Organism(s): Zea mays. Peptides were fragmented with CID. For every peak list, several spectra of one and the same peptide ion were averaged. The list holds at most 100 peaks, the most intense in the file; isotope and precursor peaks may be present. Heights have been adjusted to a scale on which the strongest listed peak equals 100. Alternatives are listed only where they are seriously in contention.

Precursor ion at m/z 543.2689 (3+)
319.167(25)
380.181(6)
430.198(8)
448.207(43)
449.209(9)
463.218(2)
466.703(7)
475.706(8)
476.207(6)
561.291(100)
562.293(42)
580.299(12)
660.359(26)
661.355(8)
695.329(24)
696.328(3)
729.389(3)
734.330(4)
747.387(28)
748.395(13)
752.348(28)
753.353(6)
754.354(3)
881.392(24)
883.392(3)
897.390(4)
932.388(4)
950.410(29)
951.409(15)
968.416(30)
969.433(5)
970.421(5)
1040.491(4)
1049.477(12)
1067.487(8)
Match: LHETVDGESVIEGSR
Confidence in the match: very strong
Close rivals: none close
PTMs: none
Molecular formula: C67H110N20O27
Bonds covered: 9 of 14
Ions assigned: 319.167 y3+ | 380.181 b3+ | 430.198 y4-H2O+ | 448.207 y4+ | 449.209 y4+ isotope | 463.218 b4-H2O+ | 475.706 b9-H2O++ | 476.207 b9-H2O++ isotope | 561.291 y5+ | 562.293 y5+ isotope | 580.299 b5+ | 660.359 y6+ | 661.355 y6+ isotope | 695.329 b6+ | 696.328 b6+ isotope | 734.330 b7-H2O+ | 747.387 y7+ | 748.395 y7+ isotope | 752.348 b7+ | 753.353 b7+ isotope | 754.354 b7+ 2nd isotope | 881.392 b8+ | 950.410 b9-H2O+ | 951.409 b9-H2O+ isotope | 968.416 b9+ | 969.433 b9+ isotope | 970.421 b9+ 2nd isotope | 1049.477 b10-H2O+ | 1067.487 b10+